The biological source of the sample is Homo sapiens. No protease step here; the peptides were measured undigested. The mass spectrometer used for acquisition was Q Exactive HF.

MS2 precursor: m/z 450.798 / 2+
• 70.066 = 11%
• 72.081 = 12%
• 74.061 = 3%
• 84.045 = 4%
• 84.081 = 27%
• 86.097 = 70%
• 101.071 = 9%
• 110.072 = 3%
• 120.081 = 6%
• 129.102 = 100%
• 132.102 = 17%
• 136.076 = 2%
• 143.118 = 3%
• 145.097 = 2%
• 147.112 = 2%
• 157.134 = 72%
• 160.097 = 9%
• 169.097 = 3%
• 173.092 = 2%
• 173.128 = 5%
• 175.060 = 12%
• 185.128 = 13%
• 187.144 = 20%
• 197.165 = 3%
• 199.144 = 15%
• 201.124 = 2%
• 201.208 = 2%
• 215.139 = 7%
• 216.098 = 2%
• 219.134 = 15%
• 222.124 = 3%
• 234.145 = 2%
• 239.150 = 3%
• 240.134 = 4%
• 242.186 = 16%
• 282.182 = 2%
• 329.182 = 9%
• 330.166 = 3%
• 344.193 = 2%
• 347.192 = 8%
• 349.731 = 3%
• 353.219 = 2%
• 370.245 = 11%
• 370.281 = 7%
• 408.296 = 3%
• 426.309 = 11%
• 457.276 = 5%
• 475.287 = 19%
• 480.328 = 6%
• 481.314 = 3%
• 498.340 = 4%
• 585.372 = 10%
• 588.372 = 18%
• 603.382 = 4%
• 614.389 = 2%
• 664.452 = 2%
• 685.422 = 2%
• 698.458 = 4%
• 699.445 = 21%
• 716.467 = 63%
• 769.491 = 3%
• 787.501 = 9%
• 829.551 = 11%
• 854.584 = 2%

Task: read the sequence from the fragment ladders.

Given a precursor m/z of 450.798 and a charge of 2+, the neutral mass equals 899.581 Da.

y series, C-terminal end first, starting from the mass of water plus a proton (19.018):
y1 132.102: +113.084 = L/I
y2 219.134: +87.032 = S
y3 347.192: +128.058 = Q
y4 475.287: +128.095 = K
y5 588.372: +113.085 = L/I
y6 716.467: +128.095 = K
y7 829.551: +113.084 = L/I
MH+ exceeds the last y ion by 71.04, corresponding to A

b ladder from the N-terminus, baseline proton = 1.007:
b2 185.128: +184.121 = a gap that may be A + L/I (this step gives no order)
b4 426.309: +241.181 = a gap that may be K + L/I (this step gives no order)
b 769.491: +343.182 = a gap that this step does not resolve
From the final b ion to the whole peptide (MH+ minus water): 113.09 = L/I

matched_peptide = ALKLKQSL; calculated_mass = 899.580 Da. These steps cannot tell L from I.

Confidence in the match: 99%
Labelled peaks: 157.134: a2; 86.097: Imm-L/I; 716.467: y6; 84.081: Imm-K-NH3; 699.445: y6-NH3; 475.287: y4; 588.372: y5; 132.102: y1; 242.186: LK internal; 219.134: y2; 185.128: b2; 829.551: y7; 426.309: b4; 370.245: LKQ internal; 101.071: Imm-Q; 329.182: y3-H2O; 347.192: y3; 370.281: KLK internal; 457.276: y4-H2O; 498.340: KLKQ internal; 84.045: Imm-Q-NH3; 698.458: y6-H2O; 330.166: y3-NH3; 408.296: b4-H2O; 349.731: y6-H2O^2+; 769.491: b7; 201.124: y2-H2O; 216.098: QS internal; 344.193: KQS internal; 664.452: b6-H2O